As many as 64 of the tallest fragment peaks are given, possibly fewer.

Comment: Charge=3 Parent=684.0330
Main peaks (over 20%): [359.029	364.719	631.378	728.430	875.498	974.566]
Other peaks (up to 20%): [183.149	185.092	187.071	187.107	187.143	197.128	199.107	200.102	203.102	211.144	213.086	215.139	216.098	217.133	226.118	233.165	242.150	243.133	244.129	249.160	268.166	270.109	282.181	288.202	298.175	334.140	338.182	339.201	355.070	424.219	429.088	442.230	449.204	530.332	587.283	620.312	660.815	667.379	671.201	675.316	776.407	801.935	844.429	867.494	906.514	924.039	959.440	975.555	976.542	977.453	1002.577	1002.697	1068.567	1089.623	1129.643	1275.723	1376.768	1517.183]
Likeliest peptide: ELAQYGLDSVVFPTIEIR, 99%
PTMs: none | Chemical formula: C94H148N22O29 | Precursor mass error: -0.5 ppm | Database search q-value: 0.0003 | Source protein: Uroporphyrinogen-III synthase (hemD, Q8KCJ3) | Protein positions: 19-36 | Organism: Chlorobaculum tepidum | Stretches of unproven order: E1-L2, A3-Q4, Y5-S9, I15-E16, I17-R18
Peaks accounted for:
mz,ion
187.107,int SV
199.107,int PT
200.102,int AQ
215.139,a2
243.133,b2
288.202,y2
364.719,y6 2+
424.219,b4-H2O
442.230,b4
449.204,int YGLD
530.332,y4
587.283,b5-H2O
631.378,y5
728.430,y6
875.498,y7
959.440,b9-H2O
974.566,y8
977.453,b9

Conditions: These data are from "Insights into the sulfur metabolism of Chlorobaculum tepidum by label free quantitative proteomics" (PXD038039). Taxon: Chlorobaculum tepidum TLS. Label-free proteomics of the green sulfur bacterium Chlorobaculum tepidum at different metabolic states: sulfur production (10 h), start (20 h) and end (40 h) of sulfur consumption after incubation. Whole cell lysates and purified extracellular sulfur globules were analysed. Conditions of this sample: material: whole cell lysate; time: 40 hours post incubation. The digest was prepared with trypsin. Fragmentation | HCD.